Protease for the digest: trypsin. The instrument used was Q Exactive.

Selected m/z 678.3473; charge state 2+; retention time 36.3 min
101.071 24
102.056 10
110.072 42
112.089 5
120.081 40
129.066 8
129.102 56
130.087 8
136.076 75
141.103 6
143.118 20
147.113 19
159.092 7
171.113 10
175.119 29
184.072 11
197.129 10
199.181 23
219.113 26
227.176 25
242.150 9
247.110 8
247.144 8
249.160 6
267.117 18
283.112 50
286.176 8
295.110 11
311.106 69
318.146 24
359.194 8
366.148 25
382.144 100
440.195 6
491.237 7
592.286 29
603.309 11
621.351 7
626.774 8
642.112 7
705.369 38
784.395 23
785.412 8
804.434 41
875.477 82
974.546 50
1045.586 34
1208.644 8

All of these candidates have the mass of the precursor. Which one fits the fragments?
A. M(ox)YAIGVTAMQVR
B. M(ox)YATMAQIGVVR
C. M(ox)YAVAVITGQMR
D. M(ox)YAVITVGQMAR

M(ox)YAVAVITGQMR, listed as C. Counting the matched b and y ions gives 8 for A, 6 for B, 11 for C and 7 for D.

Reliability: high
Peaks accounted for: 382.144 [b3], 875.477 [y8], 136.076 [immonium Y], 311.106 [b2], 283.112 [a2], 974.546 [y9], 804.434 [y7], 705.369 [y6], 1045.586 [y10], 175.119 [y1], 592.286 [y5], 101.071 [immonium Q], 318.146 [b3-CH4SO], 143.118 [internal AV-CO], 171.113 [internal AV], 242.150 [internal AVA], 247.110 [b2-CH4SO], 1208.644 [y11], 491.237 [y4]